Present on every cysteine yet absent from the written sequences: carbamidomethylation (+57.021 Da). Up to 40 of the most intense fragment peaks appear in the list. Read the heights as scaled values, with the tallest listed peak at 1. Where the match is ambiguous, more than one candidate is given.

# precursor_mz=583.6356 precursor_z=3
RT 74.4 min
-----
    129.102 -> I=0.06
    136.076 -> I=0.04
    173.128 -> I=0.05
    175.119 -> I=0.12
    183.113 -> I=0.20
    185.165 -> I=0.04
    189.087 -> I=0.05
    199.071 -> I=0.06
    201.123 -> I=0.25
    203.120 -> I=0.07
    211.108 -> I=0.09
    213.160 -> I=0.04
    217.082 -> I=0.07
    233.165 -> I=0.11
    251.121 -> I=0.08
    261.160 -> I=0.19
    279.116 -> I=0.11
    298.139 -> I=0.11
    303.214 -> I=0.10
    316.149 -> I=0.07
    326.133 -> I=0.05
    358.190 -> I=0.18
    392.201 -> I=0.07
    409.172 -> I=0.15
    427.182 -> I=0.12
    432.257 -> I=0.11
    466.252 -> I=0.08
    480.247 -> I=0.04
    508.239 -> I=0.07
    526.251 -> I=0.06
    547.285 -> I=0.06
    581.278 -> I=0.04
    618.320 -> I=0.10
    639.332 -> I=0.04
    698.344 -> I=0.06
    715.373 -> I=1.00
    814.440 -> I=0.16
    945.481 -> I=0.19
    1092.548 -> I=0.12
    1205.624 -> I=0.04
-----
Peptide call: EVDTVLFMVPADEKR (0.99)
Formula: C77H125N19O25S; Precursor error: +2.0 ppm; Matched intensity: 80%; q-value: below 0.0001; Protein's organism: Streptococcus mutans; Order taken from the database: E1-V5
Fragment annotation: y1 175.119 | y2 303.214 | y3 432.257 | y4 547.285 | y5 618.320 | y6 715.373 | y6^2+ 358.190 | y7 814.440 | y8 945.481 | y9 1092.548 | y10 1205.624 | y6-17 698.344 | b2-18 211.108 | b3-18 326.133 | b4-18 427.182 | b5-18 526.251 | b6-18 639.332 | a2 201.123 | a3 316.149 | int(VL-28) 185.165 | int(DT-28) 189.087 | int(DT-18) 199.071 | int(VL) 213.160 | int(DT) 217.082 | int(LF-28) 233.165 | int(FM-28) 251.121 | int(LF) 261.160 | int(FM) 279.116 | int(LFM) 392.201

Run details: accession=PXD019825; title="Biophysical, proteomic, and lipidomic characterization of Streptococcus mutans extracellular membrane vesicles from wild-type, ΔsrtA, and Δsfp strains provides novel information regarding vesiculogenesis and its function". Source organism: Streptococcus mutans serotype C. Recorded for this sample: material: cytoplasmic membrane; medium: Terleckyj defined medium; genotype: srtA deletion. Enzyme used for proteolysis: trypsin. Measured on Q Exactive HF.